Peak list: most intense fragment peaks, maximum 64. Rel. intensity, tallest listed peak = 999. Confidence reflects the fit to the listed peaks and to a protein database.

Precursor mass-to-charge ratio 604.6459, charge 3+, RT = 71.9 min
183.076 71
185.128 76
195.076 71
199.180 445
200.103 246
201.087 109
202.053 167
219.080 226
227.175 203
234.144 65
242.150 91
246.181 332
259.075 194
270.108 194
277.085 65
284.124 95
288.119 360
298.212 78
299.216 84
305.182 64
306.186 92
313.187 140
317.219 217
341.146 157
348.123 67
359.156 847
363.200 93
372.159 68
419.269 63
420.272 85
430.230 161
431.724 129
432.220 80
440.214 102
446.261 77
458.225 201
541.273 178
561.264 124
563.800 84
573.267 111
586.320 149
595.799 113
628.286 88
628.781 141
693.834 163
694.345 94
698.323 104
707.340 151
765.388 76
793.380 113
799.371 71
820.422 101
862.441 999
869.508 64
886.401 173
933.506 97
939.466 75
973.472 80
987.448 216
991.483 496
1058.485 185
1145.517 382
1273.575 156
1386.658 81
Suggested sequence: IIAQLQSATSTHEQER - 99%
Mods: none | Bond coverage: 12 of 15 | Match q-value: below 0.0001 | Observed mass: 1810.916 Da
Annotated peaks:
m/z 199.180: a2
m/z 227.175: b2
m/z 298.212: b3
m/z 313.187: int. IAQ
m/z 432.220: y3
m/z 561.264: y4
m/z 573.267: y10²⁺
m/z 628.286: y11-H2O²⁺
m/z 628.781: y11-NH3²⁺
m/z 693.834: y12²⁺
m/z 698.323: y5
m/z 793.380: y14²⁺
m/z 799.371: y6
m/z 886.401: y7
m/z 987.448: y8
m/z 1058.485: y9
m/z 1145.517: y10
m/z 1273.575: y11
m/z 1386.658: y12

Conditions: Taxon: Chlorobaculum tepidum TLS. Experimental condition: material: whole cell lysate; time: 40 hours post incubation. Protease for the digest: trypsin. Acquired with HCD fragmentation.